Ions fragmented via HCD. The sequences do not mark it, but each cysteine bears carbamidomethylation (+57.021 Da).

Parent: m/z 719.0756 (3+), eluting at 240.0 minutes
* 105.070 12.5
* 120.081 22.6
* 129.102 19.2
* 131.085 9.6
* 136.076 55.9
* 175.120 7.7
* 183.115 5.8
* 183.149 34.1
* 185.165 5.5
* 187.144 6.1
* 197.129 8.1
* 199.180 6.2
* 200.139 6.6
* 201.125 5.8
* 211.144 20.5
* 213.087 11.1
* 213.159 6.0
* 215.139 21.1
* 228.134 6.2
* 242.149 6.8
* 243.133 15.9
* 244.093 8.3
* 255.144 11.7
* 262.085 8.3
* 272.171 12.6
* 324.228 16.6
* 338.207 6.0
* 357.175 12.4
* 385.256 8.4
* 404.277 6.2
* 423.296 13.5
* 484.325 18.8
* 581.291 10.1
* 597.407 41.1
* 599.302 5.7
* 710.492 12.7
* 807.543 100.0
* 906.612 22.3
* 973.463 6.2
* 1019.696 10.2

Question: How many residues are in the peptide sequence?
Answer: Number of residues: 18.

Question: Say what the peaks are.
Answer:
y1	175.120
y2	272.171
y3	385.256
y4	484.325
y5	597.407
y6	710.492
y7	807.543
y7^2	404.277
y8	906.612
y9	1019.696
b2	243.133
b5	599.302
b8	973.463
y2-17	255.144
b3-18	338.207
b5-18	581.291
a2	215.139
int(PI-28)	183.149
int(IV-28)	185.165
int(VP)	197.129
int(PI)	211.144
int(IV)	213.159
int(LQ)	242.149
int(QD)	244.093
int(M[Oxidation]N)	262.085
int(PIL)	324.228
int(LQD)	357.175
int(IVPI)	423.296
Imm-Y	136.076

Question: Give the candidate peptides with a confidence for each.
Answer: {"ELLQDIM[Oxidation]NYIVPILVLPR": "99%"}

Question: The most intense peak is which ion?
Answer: Identity of m/z 807.543: y7 - the last 7 residues (PILVLPR), charge 1+.